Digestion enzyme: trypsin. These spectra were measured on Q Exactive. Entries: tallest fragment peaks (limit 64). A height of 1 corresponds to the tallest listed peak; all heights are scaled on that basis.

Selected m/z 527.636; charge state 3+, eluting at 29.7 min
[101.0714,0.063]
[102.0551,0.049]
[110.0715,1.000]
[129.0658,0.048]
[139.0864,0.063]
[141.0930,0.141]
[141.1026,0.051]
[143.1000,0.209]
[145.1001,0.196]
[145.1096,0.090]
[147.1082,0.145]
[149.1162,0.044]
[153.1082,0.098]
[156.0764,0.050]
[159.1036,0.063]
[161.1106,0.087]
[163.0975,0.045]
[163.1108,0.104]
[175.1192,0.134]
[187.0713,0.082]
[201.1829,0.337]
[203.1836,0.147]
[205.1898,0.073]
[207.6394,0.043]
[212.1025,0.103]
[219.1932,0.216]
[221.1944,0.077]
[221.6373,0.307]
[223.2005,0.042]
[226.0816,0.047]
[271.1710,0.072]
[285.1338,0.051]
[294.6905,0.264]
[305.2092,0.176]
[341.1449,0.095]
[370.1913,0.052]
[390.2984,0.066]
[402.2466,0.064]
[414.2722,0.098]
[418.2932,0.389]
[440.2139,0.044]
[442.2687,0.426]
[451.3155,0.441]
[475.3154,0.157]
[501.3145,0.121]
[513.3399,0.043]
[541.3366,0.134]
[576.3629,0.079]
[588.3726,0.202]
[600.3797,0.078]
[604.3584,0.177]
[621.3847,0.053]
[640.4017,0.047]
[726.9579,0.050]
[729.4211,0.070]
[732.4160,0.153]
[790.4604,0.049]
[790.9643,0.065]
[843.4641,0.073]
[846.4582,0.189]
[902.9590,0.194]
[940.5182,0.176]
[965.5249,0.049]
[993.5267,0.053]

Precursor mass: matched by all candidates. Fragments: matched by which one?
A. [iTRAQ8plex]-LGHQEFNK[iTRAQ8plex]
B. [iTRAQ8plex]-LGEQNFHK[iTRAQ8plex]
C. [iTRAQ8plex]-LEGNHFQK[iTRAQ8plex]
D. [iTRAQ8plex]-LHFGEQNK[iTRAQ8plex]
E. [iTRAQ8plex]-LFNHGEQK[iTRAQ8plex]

Choose B, [iTRAQ8plex]-LGEQNFHK[iTRAQ8plex].

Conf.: 0.99
Assignments: 101.0714 -> imm(Q) | 102.0551 -> imm(E) | 110.0715 -> imm(H) | 294.6905 -> y2++ | 305.2092 -> tag ion | 390.2984 -> a1 | 418.2932 -> b1 | 451.3155 -> y1 | 475.3154 -> b2 | 576.3629 -> a3 | 588.3726 -> y2 | 604.3584 -> b3 | 732.4160 -> b4 | 846.4582 -> b5 | 965.5249 -> a6 | 993.5267 -> b6